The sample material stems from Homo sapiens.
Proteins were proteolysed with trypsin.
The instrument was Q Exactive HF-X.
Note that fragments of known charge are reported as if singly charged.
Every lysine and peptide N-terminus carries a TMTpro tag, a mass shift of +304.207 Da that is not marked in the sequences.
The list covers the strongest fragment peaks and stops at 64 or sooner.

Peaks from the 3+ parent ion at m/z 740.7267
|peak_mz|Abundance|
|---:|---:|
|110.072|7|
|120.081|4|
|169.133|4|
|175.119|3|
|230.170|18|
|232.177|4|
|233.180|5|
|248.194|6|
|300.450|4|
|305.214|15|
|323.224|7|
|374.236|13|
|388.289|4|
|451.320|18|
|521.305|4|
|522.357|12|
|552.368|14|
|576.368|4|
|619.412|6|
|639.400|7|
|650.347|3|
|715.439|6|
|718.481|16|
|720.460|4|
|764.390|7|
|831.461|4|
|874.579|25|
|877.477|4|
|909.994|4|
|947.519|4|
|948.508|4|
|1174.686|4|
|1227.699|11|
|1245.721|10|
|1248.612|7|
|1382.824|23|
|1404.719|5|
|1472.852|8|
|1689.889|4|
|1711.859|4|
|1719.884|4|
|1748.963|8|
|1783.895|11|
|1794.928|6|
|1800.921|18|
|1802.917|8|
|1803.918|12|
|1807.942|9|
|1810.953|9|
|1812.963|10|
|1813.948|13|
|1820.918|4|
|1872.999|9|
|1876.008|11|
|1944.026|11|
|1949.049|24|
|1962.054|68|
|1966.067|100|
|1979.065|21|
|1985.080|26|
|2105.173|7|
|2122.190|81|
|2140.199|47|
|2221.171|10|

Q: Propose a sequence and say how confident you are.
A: S(ph)FENLANADRPVAK (99%)

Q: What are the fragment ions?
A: 451.320: y1, 522.357: y2, 718.481: y4, 874.579: y5, 1174.686: y8, 1245.721: y9, 1472.852: y11, 1748.963: y13, 521.305: b2-H3PO4, 650.347: b3-H3PO4, 764.390: b4-H3PO4, 877.477: b5-H3PO4, 948.508: b6-H3PO4, 1248.612: b9-H3PO4, 1404.719: b10-H3PO4, 120.081: imm F, 305.214: whole tag

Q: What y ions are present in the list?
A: y1, y2, y4, y5, y8, y9, y11 and y13.

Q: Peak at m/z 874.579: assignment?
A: Assignment for m/z 874.579: y5, i.e. the last 5 residues (RPVAK), charge 1+.

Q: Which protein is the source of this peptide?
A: PDZ domain-containing protein 2 (PDZD2, O15018), residues 2341 to 2354.